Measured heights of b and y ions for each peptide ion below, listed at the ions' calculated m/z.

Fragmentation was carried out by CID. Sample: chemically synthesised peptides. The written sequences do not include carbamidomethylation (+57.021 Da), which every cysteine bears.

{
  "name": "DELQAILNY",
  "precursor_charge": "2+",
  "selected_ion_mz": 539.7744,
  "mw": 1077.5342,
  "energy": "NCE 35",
  "msms": [[897.47, 6, "b8+"], [783.42, 7, "b7+"], [670.34, 100, "b6+"], [593.33, 4, "y5+"], [557.26, 6, "b5+"], [522.29, 10, "y4+"], [486.22, 3, "b4+"], [409.21, 74, "y3+"], [358.16, 3, "b3+"], [296.12, 5, "y2+"], [245.08, 2, "b2+"], [182.08, 4, "y1+"]]
}

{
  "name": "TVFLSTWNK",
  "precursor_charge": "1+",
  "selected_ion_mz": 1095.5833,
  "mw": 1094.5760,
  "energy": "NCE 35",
  "msms": [[994.54, 2, "y8+"], [949.48, 7, "b8+"], [895.47, 100, "y7+"], [835.43, 6, "b7+"], [748.40, 41, "y6+"], [649.36, 7, "b6+"], [635.31, 67, "y5+"], [548.31, 44, "b5+"], [461.28, 15, "b4+"], [447.24, 39, "y3+"], [348.19, 12, "b3+"]]
}

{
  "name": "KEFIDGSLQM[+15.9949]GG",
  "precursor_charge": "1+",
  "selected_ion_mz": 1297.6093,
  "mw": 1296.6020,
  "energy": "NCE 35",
  "msms": [[1222.58, 21, "b11+"], [1169.51, 10, "y11+"], [1165.56, 45, "b10+"], [1040.47, 19, "y10+"], [1018.52, 95, "b9+"], [893.40, 8, "y9+"], [890.46, 69, "b8+"], [780.32, 15, "y8+"], [777.38, 22, "b7+"], [690.35, 7, "b6+"], [665.29, 20, "y7+"], [633.32, 100, "b5+"], [608.27, 2, "y6+"], [521.24, 3, "y5+"], [518.30, 5, "b4+"], [408.15, 3, "y4+"], [405.21, 2, "b3+"]]
}

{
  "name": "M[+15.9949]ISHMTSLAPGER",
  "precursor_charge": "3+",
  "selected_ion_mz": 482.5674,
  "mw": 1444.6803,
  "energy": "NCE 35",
  "msms": [[988.46, 10, "b9+"], [917.42, 7, "b8+"], [804.34, 5, "b7+"], [729.39, 3, "y7+"], [717.31, 2, "b6+"], [649.83, 2, "y12++"], [642.36, 4, "y6+"], [636.29, 1, "b12++"], [616.26, 4, "b5+"], [571.77, 2, "b11++"], [543.26, 3, "b10++"], [529.27, 21, "y5+"], [494.73, 63, "b9++"], [459.21, 58, "b8++"], [458.24, 100, "y4+"], [415.72, 5, "y8++"], [402.67, 5, "b7++"], [365.20, 2, "y7++"], [361.18, 9, "y3+"], [359.16, 7, "b6++"], [348.16, 3, "b3+"], [321.68, 3, "y6++"], [304.16, 1, "y2+"], [265.14, 9, "y5++"], [261.13, 4, "b2+"], [243.11, 2, "b4++"], [229.62, 31, "y4++"], [175.12, 3, "y1+"]]
}

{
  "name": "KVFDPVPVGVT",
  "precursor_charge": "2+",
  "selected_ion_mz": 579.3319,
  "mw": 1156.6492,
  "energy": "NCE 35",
  "msms": [[1038.60, 7, "b10+"], [1029.56, 2, "y10+"], [939.53, 8, "b9+"], [930.49, 2, "y9+"], [882.51, 11, "b8+"], [783.44, 5, "b7+"], [686.39, 34, "b6+"], [668.40, 6, "y7+"], [571.34, 14, "y6+"], [519.80, 100, "b10++"], [490.27, 6, "b4+"], [472.28, 35, "y5+"], [470.27, 9, "b9++"], [441.76, 2, "b8++"], [375.24, 6, "b3+"], [276.16, 2, "y3+"]]
}

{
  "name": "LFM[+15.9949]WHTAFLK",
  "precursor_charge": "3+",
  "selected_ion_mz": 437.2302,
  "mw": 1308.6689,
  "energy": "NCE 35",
  "msms": [[1050.49, 2, "b8+"], [903.42, 2, "b7+"], [902.49, 2, "y7+"], [716.41, 2, "y6+"], [598.80, 100, "y9++"], [582.29, 4, "b9++"], [579.35, 6, "y5+"], [525.75, 43, "b8++"], [525.27, 75, "y8++"], [478.30, 3, "y4+"], [451.75, 12, "y7++"], [416.69, 5, "b6++"], [408.20, 9, "b3+"], [407.27, 3, "y3+"], [366.17, 8, "b5++"], [358.71, 8, "y6++"], [290.18, 2, "y5++"], [261.16, 15, "b2+"], [260.20, 2, "y2+"], [147.11, 2, "y1+"], [130.60, 2, "y2++"]]
}

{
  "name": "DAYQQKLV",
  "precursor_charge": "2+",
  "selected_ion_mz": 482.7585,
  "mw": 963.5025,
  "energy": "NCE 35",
  "msms": [[847.43, 69, "b7+"], [778.45, 7, "y6+"], [734.35, 33, "b6+"], [615.38, 11, "y5+"], [606.25, 9, "b5+"], [487.32, 4, "y4+"], [424.22, 100, "b7++"], [389.73, 23, "y6++"], [367.68, 12, "b6++"], [359.27, 7, "y3+"], [350.13, 8, "b3+"], [231.17, 8, "y2+"], [187.07, 3, "b2+"]]
}

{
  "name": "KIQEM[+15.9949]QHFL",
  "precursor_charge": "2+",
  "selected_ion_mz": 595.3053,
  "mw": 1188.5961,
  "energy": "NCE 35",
  "msms": [[1061.51, 13, "y8+"], [948.42, 11, "y7+"], [911.44, 29, "b7+"], [820.37, 10, "y6+"], [774.38, 12, "b6+"], [691.32, 15, "y5+"], [646.32, 2, "b5+"], [544.29, 3, "y4+"], [531.26, 7, "y8++"], [529.76, 100, "b8++"], [499.29, 10, "b4+"], [474.72, 2, "y7++"], [456.22, 86, "b7++"], [416.23, 11, "y3+"], [410.69, 4, "y6++"], [370.24, 3, "b3+"], [279.17, 13, "y2+"], [242.19, 3, "b2+"]]
}

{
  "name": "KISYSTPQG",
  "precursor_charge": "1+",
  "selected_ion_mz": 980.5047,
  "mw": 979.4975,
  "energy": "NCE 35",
  "msms": [[905.47, 27, "b8+"], [852.41, 4, "y8+"], [777.41, 5, "b7+"], [739.33, 6, "y7+"], [680.36, 100, "b6+"], [652.29, 32, "y6+"], [579.31, 7, "b5+"], [492.28, 7, "b4+"], [489.23, 2, "y5+"], [402.20, 6, "y4+"], [301.15, 11, "y3+"]]
}

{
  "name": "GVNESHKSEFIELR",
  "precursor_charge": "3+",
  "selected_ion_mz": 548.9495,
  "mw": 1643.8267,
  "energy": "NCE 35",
  "msms": [[1021.57, 1, "y8+"], [968.44, 1, "b9+"], [893.47, 8, "y7+"], [806.44, 5, "y6+"], [752.37, 5, "b7+"], [744.88, 100, "y12++"], [735.86, 15, "b13++"], [687.85, 16, "y11++"], [679.32, 21, "b12++"], [677.40, 23, "y5+"], [624.27, 5, "b6+"], [623.33, 30, "y10++"], [614.80, 5, "b11++"], [579.82, 12, "y9++"], [558.26, 3, "b10++"], [530.33, 22, "y4+"], [511.29, 8, "y8++"], [484.73, 22, "b9++"], [420.20, 4, "b8++"], [417.25, 13, "y3+"], [400.18, 2, "b4+"], [339.20, 2, "y5++"], [288.20, 22, "y2+"], [271.14, 4, "b3+"], [175.12, 1, "y1+"]]
}

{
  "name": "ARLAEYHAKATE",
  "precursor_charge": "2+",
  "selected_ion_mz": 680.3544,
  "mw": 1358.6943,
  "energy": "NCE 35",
  "msms": [[1132.56, 2, "y10+"], [1111.60, 2, "b10+"], [1040.56, 12, "b9+"], [948.44, 1, "y8+"], [912.47, 45, "b8+"], [841.43, 41, "b7+"], [819.40, 14, "y7+"], [704.37, 20, "b6+"], [656.34, 11, "y6+"], [644.84, 2, "y11++"], [606.83, 89, "b11++"], [566.79, 2, "y10++"], [556.30, 100, "b10++"], [541.31, 27, "b5+"], [520.79, 94, "b9++"], [519.28, 20, "y5+"], [456.74, 40, "b8++"], [448.24, 20, "y4+"], [421.22, 25, "b7++"], [412.27, 5, "b4+"], [328.67, 1, "y6++"], [249.11, 2, "y2+"], [228.15, 1, "b2+"]]
}

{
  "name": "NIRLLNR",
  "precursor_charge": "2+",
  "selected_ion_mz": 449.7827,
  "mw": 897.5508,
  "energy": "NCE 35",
  "msms": [[724.45, 100, "b6+"], [610.40, 45, "b5+"], [515.33, 91, "y4+"], [497.32, 18, "b4+"], [402.25, 36, "y3+"], [392.76, 82, "y6++"], [384.24, 55, "b3+"], [336.22, 27, "y5++"], [289.16, 27, "y2+"], [228.13, 18, "b2+"], [175.12, 82, "y1+"]]
}